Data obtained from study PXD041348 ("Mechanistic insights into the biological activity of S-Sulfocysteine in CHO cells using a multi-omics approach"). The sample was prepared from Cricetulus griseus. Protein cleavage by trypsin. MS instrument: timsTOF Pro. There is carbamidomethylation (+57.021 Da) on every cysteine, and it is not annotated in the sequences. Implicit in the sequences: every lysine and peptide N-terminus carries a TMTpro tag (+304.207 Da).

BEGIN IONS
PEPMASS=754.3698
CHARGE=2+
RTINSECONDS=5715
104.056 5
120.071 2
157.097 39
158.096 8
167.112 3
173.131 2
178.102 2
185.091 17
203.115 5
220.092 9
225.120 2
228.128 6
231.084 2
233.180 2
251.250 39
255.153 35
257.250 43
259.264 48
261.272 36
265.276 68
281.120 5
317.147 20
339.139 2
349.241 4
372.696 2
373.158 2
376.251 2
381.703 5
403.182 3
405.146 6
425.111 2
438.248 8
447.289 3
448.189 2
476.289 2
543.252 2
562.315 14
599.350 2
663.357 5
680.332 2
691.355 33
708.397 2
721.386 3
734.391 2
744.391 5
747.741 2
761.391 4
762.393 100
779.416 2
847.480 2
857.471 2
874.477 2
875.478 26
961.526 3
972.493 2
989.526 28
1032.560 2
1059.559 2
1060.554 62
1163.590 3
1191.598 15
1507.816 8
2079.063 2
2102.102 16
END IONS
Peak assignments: y2 +SN 220.092, y3 +P 317.147, y4 +M 448.189, b1 +A 376.251, b2 +A 447.289, b3 +D 562.315, b4 +E 691.355, b5 +A 762.393, b6 +L 875.478, b7 +N 989.526, b8 +A 1060.554, b9 +M 1191.598, b5-H2O 744.391, b6-H2O 857.471, b7-NH3 972.493, a6 847.480, a7 961.526, a8 1032.560, int(PS-CO) 157.097, int(PS) 185.091
Assignment: AADEALNAMPSN - 0.99
PTMs: only the fixed ones; Formula: C56[13C]7H103N15[15N]2O23S; Calculated mass: 1506.7309 Da; Measured neutral mass: 1506.725 Da; Cleavage: one end was not made by the enzyme